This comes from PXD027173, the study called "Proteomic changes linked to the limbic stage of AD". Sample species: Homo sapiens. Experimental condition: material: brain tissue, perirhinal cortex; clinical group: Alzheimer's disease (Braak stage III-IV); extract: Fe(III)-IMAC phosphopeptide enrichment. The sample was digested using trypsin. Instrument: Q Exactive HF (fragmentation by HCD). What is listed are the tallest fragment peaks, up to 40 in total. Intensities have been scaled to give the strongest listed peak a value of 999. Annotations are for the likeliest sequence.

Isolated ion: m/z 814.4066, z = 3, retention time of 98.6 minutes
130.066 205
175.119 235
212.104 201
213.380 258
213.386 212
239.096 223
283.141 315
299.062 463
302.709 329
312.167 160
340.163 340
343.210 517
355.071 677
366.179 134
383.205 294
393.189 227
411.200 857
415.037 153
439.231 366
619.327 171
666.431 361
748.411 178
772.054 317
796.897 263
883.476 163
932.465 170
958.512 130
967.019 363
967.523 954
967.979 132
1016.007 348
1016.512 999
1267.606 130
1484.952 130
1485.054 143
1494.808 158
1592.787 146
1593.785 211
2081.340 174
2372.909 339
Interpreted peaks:
175.119  y(1)
343.210  y(3)
666.431  y(6)
619.327  y(11)++
1592.787  y(14)
796.897  y(14)++
1016.007  y(20)++
283.141  b(4)
340.163  b(5)
411.200  b(6)
1494.808  y(14)-H3PO4
967.019  y(20)-H3PO4++
393.189  b(6)-H2O
312.167  a(5)
383.205  a(6)
212.104  internal GPG
439.231  internal PAGAAA
1593.785  y(14) isotope
Candidate: AGPGGAPAGAAAPEEPHGLS(+79.97)PLLPAR, highly likely
Mods: phosphorylation on S20
Theoretical neutral mass: 2440.1900 Da
Mass error: +3.3 ppm
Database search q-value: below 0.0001
Source protein: Potassium channel subfamily T member 1 (KCNT1, Q5JUK3)
Protein's organism: Homo sapiens
Neutral mass: 2440.198 Da
Residues whose order the peaks leave open: A1-G4, P7-A12, P13-E15, P16-S20, P21-L23, P24-A25